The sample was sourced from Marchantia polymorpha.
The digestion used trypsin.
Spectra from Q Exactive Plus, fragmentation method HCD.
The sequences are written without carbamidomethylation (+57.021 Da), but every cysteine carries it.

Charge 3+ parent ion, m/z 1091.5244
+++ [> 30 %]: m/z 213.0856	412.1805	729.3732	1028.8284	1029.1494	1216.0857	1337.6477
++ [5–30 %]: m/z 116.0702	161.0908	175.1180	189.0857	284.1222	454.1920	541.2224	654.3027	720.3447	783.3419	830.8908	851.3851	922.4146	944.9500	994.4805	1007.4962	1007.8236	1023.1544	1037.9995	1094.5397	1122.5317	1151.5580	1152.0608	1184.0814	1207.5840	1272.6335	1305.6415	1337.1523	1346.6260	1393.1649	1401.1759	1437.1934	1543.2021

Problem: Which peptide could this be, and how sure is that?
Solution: STPDAQEIENLSVEVSNLSHSLAMAQQM(+15.99)AR, probability 0.95; else STPDAQEIENLSVEVSNLSHSLAM(+15.99)AQQMAR, probability 0.05

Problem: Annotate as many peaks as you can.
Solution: 161.0908 a2, 175.1180 y1, 189.0857 b2, 284.1222 internal PDA, 412.1805 internal PDAQ, 454.1920 b5-H2O, 541.2224 internal PDAQE, 654.3027 internal PDAQEI, 720.3447 y6, 830.8908 y15^2, 851.3851 y7, 922.4146 y8, 944.9500 y17^2, 994.4805 y18^2, 1028.8284 y28^3, 1037.9995 y19^2, 1094.5397 y20^2, 1122.5317 y10, 1151.5580 y21^2, 1152.0608 y21^2+i, 1184.0814 y22-CH4SO^2, 1207.5840 y22-NH3^2, 1216.0857 y22^2, 1272.6335 y23^2, 1337.1523 y24^2, 1337.6477 y24^2+i, 1346.6260 y12, 1401.1759 y25^2